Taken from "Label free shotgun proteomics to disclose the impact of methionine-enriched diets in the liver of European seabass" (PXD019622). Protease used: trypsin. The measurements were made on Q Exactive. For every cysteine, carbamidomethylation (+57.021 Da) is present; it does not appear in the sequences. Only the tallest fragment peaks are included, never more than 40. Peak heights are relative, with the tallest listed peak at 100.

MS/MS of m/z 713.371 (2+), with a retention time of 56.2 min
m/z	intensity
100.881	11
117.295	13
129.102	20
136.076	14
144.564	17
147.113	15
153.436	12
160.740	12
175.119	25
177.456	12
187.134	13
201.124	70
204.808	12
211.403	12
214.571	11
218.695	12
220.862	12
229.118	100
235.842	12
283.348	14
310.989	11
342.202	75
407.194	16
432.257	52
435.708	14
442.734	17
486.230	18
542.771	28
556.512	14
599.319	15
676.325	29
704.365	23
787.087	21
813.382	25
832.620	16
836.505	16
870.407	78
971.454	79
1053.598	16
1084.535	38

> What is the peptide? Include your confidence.
1) DLLLTGHEDGTVR (0.99)

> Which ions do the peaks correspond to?
b2 = 229.118, y9 = 971.454, y8 = 870.407, b3 = 342.202, a2 = 201.124, y4 = 432.257, y10 = 1084.535, y6 = 676.325, y10++ = 542.771, y1 = 175.119, y7 = 813.382, p-H2O++ = 704.365, y9++ = 486.230, y7++ = 407.194, y11++ = 599.319, y8++ = 435.708

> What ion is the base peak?
The identity of the m/z 229.118 peak is b2: the first 2 residues (DL), charge 1+.

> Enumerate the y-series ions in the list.
y1, y4, y6, y7, y8, y9, y10 and y11.